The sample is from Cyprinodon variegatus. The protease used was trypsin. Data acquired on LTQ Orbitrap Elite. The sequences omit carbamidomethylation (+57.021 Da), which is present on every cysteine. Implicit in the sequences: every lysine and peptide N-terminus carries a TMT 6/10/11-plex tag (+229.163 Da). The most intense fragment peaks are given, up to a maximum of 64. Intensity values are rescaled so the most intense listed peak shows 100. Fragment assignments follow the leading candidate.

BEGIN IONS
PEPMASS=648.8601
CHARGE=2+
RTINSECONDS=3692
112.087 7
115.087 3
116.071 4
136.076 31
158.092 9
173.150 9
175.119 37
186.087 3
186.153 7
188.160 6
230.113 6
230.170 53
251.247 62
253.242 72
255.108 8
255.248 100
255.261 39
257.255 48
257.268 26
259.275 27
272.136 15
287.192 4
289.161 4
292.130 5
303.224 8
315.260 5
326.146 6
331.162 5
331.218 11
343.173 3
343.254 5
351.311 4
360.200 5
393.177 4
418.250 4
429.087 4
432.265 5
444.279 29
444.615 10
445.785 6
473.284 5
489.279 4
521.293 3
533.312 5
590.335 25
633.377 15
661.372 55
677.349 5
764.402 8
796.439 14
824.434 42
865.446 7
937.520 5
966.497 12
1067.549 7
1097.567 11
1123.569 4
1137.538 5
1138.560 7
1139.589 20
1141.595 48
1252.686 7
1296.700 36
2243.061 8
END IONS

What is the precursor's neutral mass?
(m/z − 1.00728) × 2 = 1295.706 Da.

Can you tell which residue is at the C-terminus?
Arginine [R].

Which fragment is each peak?
* 112.087 = imm. R-NH3
* 136.076 = imm. Y
* 158.092 = y1-NH3
* 175.119 = y1
* 230.113 = TGA internal
* 230.170 = cleaved tag
* 272.136 = y2-NH3
* 289.161 = y2
* 292.130 = GAY internal
* 303.224 = a1
* 331.162 = TTGA internal
* 331.218 = b1
* 343.173 = y3-NH3
* 360.200 = y3
* 393.177 = TGAY internal
* 432.265 = b2
* 473.284 = y4
* 533.312 = b3
* 590.335 = b4
* 633.377 = a5
* 661.372 = b5
* 764.402 = y7
* 796.439 = a6
* 824.434 = b6
* 865.446 = y8
* 937.520 = b7
* 966.497 = y9

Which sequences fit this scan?
  TTTGAYIANR, 0.99

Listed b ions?
b1, b2, b3, b4, b5, b6 and b7.

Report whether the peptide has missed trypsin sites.
No, none.

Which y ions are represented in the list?
y1, y2, y3, y4, y7, y8 and y9.